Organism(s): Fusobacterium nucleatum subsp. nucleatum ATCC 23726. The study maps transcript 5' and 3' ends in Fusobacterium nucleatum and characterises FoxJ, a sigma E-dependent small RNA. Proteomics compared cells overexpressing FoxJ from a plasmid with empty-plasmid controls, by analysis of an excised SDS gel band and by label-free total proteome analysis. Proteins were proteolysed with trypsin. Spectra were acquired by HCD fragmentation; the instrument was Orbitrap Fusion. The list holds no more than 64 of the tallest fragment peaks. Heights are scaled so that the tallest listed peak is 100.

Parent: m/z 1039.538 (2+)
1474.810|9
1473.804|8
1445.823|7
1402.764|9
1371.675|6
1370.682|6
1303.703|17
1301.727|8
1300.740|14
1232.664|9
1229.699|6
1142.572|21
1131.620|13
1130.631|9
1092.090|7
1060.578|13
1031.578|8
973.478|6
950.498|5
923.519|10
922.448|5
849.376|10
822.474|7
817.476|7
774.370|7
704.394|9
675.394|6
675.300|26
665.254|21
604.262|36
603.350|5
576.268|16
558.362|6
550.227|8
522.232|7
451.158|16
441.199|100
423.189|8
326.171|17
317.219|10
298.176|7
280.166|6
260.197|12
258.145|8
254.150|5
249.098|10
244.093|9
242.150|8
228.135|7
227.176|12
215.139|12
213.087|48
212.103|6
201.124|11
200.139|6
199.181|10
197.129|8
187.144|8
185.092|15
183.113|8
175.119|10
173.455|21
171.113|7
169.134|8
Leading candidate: [Gln->pyro-Glu]-QHSDVDIAVVQIDQFRPK
Match confidence: good
Other possibilities: none close
Chemical formula: C92H144N26O29 | Explained intensity: 14% | From protein: Uncharacterized protein (HMPREF0397_1984, D5RFJ9) | Protein positions: 83-100 | Protein's organism: Fusobacterium nucleatum | Order not shown by the fragments: Q1-H2, S3-D4, V10-D13, Q14-K18
What each peak is: 665.25 = b6 | 451.16 = b4 | 1300.74 = y11 | 249.10 = b2 | 849.38 = b8 | 1130.63 = y9 | 550.23 = b5 | 522.23 = a5 | 1229.70 = y10 | 675.39 = y5
Probable second peptide in the scan: LMNEDGSLGETLLTGSALQK [z=2] - 603.35 = y6 | 704.39 = y7 | 817.48 = y8 | 1474.81 = y15